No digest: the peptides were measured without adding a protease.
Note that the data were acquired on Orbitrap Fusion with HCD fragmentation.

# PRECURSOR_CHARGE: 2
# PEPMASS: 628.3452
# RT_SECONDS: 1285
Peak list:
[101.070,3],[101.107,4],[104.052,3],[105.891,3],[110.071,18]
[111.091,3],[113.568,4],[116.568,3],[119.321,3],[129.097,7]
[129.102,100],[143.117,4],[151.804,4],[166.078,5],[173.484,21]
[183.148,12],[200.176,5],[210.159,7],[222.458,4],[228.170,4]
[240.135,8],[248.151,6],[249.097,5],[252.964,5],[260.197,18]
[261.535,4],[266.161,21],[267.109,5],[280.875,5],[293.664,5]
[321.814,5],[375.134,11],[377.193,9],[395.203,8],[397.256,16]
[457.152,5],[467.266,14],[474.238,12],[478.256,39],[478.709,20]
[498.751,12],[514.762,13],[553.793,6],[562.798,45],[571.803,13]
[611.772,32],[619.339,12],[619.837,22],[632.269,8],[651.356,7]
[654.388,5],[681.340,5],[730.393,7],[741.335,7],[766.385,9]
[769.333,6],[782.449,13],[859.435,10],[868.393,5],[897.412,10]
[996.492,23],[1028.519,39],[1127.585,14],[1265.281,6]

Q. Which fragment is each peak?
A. 101.070 = Q immonium | 101.107 = a1 | 104.052 = M immonium | 110.071 = H immonium | 200.176 = a2 | 210.159 = b2-H2O | 228.170 = b2 | 249.097 = internal EH-H2O | 260.197 = y2 | 266.161 = internal HK | 267.109 = internal EH | 375.134 = internal MDQ | 377.193 = internal KEH-H2O | 395.203 = internal KEH | 397.256 = y3 | 474.238 = b4 | 498.751 = b8(2+) | 514.762 = y8(2+) | 553.793 = b9-H2O(2+) | 562.798 = b9(2+) | 619.339 = precursor-H2O(2+) | 619.837 = precursor-NH3(2+) | 654.388 = y5 | 730.393 = b6 | 782.449 = y6 | 859.435 = b7 | 996.492 = b8 | 1028.519 = y8 | 1127.585 = y9

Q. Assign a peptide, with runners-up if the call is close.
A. {"KVMDQKEHKL": "99%"}

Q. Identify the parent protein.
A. Heterogeneous nuclear ribonucleoprotein D0 (HNRNPD, Q14103), residues 153 to 162.

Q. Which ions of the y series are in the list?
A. y2, y3, y5, y6, y8 and y9.

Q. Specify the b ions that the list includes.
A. b2, b4, b6, b7, b8 and b9.

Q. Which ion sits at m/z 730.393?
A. The peak at m/z 730.393 is assigned to b6, which represents the first 6 residues (KVMDQK), charge 1+.